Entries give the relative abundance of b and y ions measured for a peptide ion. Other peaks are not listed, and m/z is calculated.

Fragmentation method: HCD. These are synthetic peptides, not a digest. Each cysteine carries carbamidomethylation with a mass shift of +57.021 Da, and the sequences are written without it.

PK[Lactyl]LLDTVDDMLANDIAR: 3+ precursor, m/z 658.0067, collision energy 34
175.119	18	y1
246.156	8	y2
298.176	22	b2
359.240	22	y3
370.713	3	b6++
386.719	1	y7++
411.260	17	b3
420.247	4	b7++
474.267	9	y4
524.344	17	b4
535.274	1	b9++
588.310	41	y5
639.371	26	b5
657.336	1	b11++
659.347	100	y6
740.419	27	b6
772.431	47	y7
839.487	4	b7
903.472	13	y8
954.514	6	b8
1018.499	9	y9
1069.541	43	b9
1133.526	18	y10
1200.582	3	b10

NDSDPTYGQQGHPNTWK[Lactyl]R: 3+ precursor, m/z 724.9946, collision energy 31
175.119	22	y1
230.077	71	b2
317.109	2	b3
375.235	5	y2
432.136	18	b4
437.233	12	y6++
505.762	2	y7++
561.314	1	y3
598.302	5	y9++
662.362	9	y4
690.842	47	y11++
772.374	46	y12++
776.405	2	y5
793.300	4	b7
822.898	10	y13++
871.424	100	y14++
873.458	71	y6
928.937	3	y15++
972.453	6	y16++
1010.517	7	y7
1067.538	24	y8
1195.597	10	y9
1323.655	4	y10
1380.677	2	y11

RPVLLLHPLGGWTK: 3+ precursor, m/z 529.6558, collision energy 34
147.113	23	y1
248.160	15	y2
290.202	2	b5++
353.230	2	b3
379.713	24	y7++
415.274	24	b7++
434.240	2	y3
448.243	6	y8++
463.800	5	b8++
466.314	10	b4
491.261	6	y4
520.342	5	b9++
548.283	37	y5
548.853	6	b10++
577.364	15	b11++
579.398	32	b5
661.367	26	y6
670.404	2	b12++
692.482	100	b6
758.420	78	y7
829.541	52	b7
895.478	3	y8

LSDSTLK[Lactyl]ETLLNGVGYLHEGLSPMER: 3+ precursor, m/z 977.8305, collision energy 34
175.119	48	y1
201.123	29	b2
304.162	11	y2
316.150	20	b3
403.182	10	b4
504.230	22	b5
528.251	25	y9++
532.255	58	y4
584.793	5	y10++
617.314	9	b6
619.287	40	y5
666.324	5	y11++
694.835	20	y12++
732.371	9	y6
744.369	5	y13++
772.880	36	y14++
789.392	81	y7
817.430	7	b7
829.901	41	y15++
886.443	33	y16++
918.435	69	y8
942.985	23	y17++
946.473	9	b8
993.509	32	y18++
1047.520	6	b9
1055.494	93	y9
1058.031	36	y19++
1158.089	26	y20++
1168.578	43	y10
1214.631	9	y21++
1331.641	19	y11
1388.663	100	y12
1487.731	9	y13
1544.753	26	y14
1658.796	35	y15
1771.880	16	y16

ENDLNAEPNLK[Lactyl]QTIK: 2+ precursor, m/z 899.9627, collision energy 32
147.113	23	y1
244.093	7	b2
260.197	3	y2
359.120	34	b3
361.245	8	y3
472.204	7	b4
489.303	14	y4
507.303	11	y8++
586.247	3	b5
657.284	11	b6
664.364	1	y11++
689.419	14	y5
770.368	1	b13++
786.326	7	b7
802.503	1	y6
883.379	2	b8
916.546	5	y7
1013.599	100	y8
1142.642	27	y9
1213.679	21	y10
1327.722	17	y11
1440.806	3	y12